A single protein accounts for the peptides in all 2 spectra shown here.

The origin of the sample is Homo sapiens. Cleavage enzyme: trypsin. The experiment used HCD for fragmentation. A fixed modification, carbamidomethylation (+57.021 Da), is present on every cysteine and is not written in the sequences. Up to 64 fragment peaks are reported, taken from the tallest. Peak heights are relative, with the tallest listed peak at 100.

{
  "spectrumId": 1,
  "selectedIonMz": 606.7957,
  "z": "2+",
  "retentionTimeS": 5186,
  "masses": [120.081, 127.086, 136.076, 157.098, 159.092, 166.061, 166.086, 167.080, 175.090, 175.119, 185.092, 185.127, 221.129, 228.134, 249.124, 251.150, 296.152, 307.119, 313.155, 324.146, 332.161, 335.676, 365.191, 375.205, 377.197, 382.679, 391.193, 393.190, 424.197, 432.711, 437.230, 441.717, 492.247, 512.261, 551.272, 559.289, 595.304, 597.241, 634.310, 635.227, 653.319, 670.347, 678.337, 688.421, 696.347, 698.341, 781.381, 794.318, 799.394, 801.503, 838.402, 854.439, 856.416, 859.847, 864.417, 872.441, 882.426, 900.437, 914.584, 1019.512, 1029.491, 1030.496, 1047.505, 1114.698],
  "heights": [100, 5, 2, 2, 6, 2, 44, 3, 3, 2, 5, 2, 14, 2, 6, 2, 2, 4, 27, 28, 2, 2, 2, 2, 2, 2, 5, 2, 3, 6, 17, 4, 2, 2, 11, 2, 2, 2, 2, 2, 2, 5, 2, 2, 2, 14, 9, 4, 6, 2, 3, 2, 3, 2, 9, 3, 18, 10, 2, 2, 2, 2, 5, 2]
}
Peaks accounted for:
* 120.081 = imm(F)
* 159.092 = imm(W)
* 166.086 = y(1)
* 221.129 = FT-CO internal
* 228.134 = IN internal
* 249.124 = FT internal
* 251.150 = HI internal
* 296.152 = a(2)
* 313.155 = y(2)
* 324.146 = b(2)
* 365.191 = HIN internal
* 375.205 = INF internal
* 391.193 = b(6)-H2O 2+
* 437.230 = b(3)
* 441.717 = b(7)-H2O 2+
* 512.261 = HINF internal
* 551.272 = b(4)
* 670.347 = a(5)
* 698.341 = b(5)
* 781.381 = b(6)-H2O
* 799.394 = b(6)
* 872.441 = a(7)
* 882.426 = b(7)-H2O
* 900.437 = b(7)
* 1019.512 = a(8)
* 1029.491 = b(8)-H2O
* 1030.496 = b(8)-H2O isotope
* 1047.505 = b(8)
Peptide call: WHINFTTFF, 0.99

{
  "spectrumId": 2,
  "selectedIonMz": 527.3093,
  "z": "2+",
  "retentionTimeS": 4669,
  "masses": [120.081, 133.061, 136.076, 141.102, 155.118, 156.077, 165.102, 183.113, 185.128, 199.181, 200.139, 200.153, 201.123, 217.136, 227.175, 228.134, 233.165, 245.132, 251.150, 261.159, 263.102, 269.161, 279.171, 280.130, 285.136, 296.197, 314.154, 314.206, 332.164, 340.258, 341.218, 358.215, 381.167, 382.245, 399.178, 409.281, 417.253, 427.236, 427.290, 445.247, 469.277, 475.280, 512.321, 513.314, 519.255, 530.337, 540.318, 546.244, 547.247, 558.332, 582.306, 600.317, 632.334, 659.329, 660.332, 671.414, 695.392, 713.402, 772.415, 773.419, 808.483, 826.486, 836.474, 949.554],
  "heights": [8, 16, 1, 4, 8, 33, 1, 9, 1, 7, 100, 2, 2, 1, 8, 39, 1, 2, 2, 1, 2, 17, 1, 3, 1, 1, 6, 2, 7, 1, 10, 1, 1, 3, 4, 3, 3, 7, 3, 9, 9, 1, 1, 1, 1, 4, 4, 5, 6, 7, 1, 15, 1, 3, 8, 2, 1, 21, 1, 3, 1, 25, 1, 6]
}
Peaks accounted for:
* 156.077 = y(1)
* 183.113 = SL-H2O internal
* 199.181 = II-CO internal
* 200.139 = a(2)
* 201.123 = SL internal
* 217.136 = LM-CO internal
* 227.175 = II internal
* 228.134 = b(2)
* 245.132 = LM internal
* 251.150 = y(2)-H2O
* 269.161 = y(2)
* 296.197 = SLL-H2O internal
* 314.154 = LMS-H2O internal
* 314.206 = SLL internal
* 332.164 = LMS internal
* 340.258 = IIL internal
* 341.218 = b(3)
* 358.215 = ILM internal
* 382.245 = y(3)
* 445.247 = ILMS internal
* 469.277 = y(4)
* 582.306 = y(5)-H2O
* 600.317 = y(5)
* 695.392 = y(6)-H2O
* 713.402 = y(6)
* 826.486 = y(7)
Peptide call: NIILMSLLH, 0.99

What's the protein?
Stearoyl-CoA desaturase (SCD, O00767).

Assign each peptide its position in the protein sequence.
NIILMSLLH (75-83), WHINFTTFF (315-323).

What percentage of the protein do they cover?
5% (18 of 359 residues).